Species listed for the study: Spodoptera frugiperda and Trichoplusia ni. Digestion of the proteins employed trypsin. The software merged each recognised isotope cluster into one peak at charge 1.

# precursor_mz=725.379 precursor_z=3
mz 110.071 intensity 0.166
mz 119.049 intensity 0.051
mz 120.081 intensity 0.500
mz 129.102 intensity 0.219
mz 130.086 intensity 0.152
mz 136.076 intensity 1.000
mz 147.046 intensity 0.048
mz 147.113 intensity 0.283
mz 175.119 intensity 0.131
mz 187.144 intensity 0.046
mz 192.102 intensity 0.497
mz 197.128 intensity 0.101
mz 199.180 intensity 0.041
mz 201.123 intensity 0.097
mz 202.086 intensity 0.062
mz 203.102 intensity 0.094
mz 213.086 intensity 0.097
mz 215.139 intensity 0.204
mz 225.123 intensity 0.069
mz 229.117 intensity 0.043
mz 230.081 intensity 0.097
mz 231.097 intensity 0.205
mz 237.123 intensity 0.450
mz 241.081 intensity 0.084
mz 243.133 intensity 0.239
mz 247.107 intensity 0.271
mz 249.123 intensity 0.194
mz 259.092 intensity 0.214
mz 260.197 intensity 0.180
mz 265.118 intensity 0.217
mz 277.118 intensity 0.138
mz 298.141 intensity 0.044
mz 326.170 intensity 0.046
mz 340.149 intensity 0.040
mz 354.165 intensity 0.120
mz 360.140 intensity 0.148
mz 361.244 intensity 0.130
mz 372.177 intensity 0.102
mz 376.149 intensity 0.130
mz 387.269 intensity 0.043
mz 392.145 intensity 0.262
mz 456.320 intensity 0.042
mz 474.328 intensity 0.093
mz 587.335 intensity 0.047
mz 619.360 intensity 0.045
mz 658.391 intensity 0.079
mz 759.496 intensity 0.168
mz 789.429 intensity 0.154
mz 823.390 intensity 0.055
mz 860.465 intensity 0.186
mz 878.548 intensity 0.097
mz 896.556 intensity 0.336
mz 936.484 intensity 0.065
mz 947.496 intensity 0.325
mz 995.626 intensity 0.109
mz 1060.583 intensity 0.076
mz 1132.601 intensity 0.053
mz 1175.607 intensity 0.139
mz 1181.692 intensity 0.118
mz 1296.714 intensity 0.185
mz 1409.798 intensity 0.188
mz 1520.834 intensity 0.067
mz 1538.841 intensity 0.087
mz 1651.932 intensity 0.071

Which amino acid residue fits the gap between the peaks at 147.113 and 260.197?
The match is leucine or isoleucine (L/I): gap 113.084, residue mass 113.084.

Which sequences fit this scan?
YTEELELDDAVHTAILTLK
Assignment confidence: high, 99%
Competing matches: none close

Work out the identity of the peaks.
imm. H at 110.071 | y1-H2O at 129.102 | y1-NH3 at 130.086 | imm. Y at 136.076 | y1 at 147.113 | internal-LT-CO at 187.144 | internal-LT-H2O at 197.128 | internal-LD-CO at 201.123 | internal-TE-CO at 203.102 | internal-TE-H2O at 213.086 | internal-LT at 215.139 | internal-EL-H2O at 225.123 | internal-LD at 229.117 | internal-TE at 231.097 | a2 at 237.123 | internal-EE-H2O at 241.081 | internal-EL at 243.133 | b2-H2O at 247.107 | internal-EE at 259.092 | y2 at 260.197 | b2 at 265.118 | internal-EEL-H2O at 354.165 | internal-TEE at 360.140 | y3 at 361.244 | internal-EEL at 372.177 | b3-H2O at 376.149 | y4-H2O at 456.320 | y4 at 474.328 | y7 at 759.496 | y8-H2O at 878.548 | y8 at 896.556 | y9 at 995.626 | y11 at 1181.692 | y12 at 1296.714 | y13 at 1409.798 | y14-H2O at 1520.834 | y14 at 1538.841 | y15 at 1651.932

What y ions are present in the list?
y1, y2, y3, y4, y7, y8, y9, y11, y12, y13, y14 and y15.